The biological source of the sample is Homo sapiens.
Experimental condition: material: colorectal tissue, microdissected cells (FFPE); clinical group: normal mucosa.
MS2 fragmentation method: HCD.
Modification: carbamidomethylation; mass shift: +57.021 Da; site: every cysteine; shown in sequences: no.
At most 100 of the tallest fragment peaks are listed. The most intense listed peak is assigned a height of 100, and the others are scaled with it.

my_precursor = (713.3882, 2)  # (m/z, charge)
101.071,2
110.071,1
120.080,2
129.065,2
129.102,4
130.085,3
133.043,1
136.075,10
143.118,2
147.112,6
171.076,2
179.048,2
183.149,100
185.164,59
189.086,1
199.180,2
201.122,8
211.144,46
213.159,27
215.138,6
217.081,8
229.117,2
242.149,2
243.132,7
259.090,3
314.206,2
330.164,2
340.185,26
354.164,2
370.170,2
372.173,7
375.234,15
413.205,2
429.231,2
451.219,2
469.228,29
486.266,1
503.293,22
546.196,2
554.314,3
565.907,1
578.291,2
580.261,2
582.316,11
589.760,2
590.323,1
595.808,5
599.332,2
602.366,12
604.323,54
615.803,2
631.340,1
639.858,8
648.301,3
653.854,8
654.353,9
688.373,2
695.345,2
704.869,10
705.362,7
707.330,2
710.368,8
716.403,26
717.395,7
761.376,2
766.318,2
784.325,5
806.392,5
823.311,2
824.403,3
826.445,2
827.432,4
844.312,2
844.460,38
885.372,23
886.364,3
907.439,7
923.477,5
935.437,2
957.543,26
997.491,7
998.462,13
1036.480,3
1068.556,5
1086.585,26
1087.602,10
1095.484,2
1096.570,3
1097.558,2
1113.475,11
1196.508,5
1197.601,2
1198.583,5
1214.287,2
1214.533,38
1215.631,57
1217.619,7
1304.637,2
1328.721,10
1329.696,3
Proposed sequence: PIEELQNVQRVT
Confidence: 99%
Modified residues: none; Molecular formula: C61H104N18O21; Calculated monoisotopic mass: 1424.7623 Da; Precursor mass error: -0.3 ppm; Matched intensity: 62%; Cleavages seen: 11 of 11; Protein's organism: Homo sapiens; Neutral mass: 1424.762 Da; Order not shown by the fragments: none
Interpreted peaks:
101.071: Q immonium
183.149: a2
201.122: y2-H2O
211.144: b2
215.138: int IE-CO
242.149: int LQ
243.132: int IE
259.090: int EE
340.185: b3
354.164: int IEE-H2O
372.173: int IEE
375.234: y3
451.219: b4-H2O
469.228: b4
486.266: y4-NH3
503.293: y4
554.314: a5
582.316: b5
595.808: b10-NH3^2+
602.366: y5
604.323: b10^2+
653.854: b11^2+
654.353: b11^2+ isotope
704.869: p-NH3^2+
710.368: b6
716.403: y6
826.445: y7-H2O
827.432: y7-NH3
844.460: y7
923.477: b8
957.543: y8
1086.585: y9
1215.631: y10
1328.721: y11